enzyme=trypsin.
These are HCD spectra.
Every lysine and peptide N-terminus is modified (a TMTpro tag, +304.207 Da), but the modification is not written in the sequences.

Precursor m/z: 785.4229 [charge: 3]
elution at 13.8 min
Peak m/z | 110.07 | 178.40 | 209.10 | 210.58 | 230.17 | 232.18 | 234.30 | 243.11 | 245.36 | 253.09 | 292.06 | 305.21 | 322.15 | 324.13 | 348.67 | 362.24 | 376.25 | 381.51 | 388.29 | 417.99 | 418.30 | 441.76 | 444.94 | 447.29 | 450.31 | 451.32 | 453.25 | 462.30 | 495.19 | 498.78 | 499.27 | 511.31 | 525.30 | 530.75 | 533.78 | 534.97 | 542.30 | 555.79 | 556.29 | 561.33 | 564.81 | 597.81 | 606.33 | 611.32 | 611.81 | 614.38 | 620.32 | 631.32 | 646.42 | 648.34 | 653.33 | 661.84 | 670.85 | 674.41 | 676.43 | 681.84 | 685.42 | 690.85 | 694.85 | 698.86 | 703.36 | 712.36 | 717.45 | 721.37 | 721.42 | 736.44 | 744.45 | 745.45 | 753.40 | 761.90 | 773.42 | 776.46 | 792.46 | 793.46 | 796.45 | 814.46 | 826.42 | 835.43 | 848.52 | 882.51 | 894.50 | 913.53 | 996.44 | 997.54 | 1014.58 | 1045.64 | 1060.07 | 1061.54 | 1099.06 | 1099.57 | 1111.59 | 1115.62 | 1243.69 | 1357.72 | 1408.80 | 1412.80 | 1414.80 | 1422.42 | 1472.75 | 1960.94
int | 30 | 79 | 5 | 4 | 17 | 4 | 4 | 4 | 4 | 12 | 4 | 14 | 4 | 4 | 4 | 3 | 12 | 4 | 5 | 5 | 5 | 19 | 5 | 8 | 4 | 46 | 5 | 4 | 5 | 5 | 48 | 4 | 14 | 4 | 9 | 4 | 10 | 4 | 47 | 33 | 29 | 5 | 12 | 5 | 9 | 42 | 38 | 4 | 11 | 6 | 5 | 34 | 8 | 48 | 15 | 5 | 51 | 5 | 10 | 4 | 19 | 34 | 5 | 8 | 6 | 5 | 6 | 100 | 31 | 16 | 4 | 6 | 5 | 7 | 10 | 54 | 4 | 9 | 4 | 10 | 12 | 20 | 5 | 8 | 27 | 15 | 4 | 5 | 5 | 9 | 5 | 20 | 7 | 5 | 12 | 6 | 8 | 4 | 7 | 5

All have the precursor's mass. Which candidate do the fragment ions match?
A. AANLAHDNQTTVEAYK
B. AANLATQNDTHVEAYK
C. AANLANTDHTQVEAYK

A fits best.

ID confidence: high, 99%
Identified fragments: {"110.07": "immonium H", "209.10": "int AH", "243.11": "int NQ", "253.09": "int HD", "305.21": "cleaved tag", "324.13": "int AHD", "376.25": "b1", "441.76": "b6^2", "447.29": "b2", "451.32": "y1", "495.19": "int HDNQ", "499.27": "b7^2", "556.29": "b8^2", "561.33": "b3", "611.32": "b9-H2O^2", "611.81": "b9-NH3^2", "614.38": "y2", "620.32": "b9^2", "646.42": "a4", "661.84": "b10-H2O^2", "670.85": "b10^2", "674.41": "b4", "685.42": "y3", "712.36": "b11-H2O^2", "717.45": "a5", "721.37": "b11^2", "745.45": "b5", "761.90": "b12-H2O^2", "796.45": "y4-H2O", "814.46": "y4", "826.42": "b13-H2O^2", "835.43": "b13^2", "882.51": "b6", "913.53": "y5", "997.54": "b7", "1014.58": "y6", "1111.59": "b8", "1115.62": "y7", "1243.69": "y8", "1357.72": "y9", "1472.75": "y10"}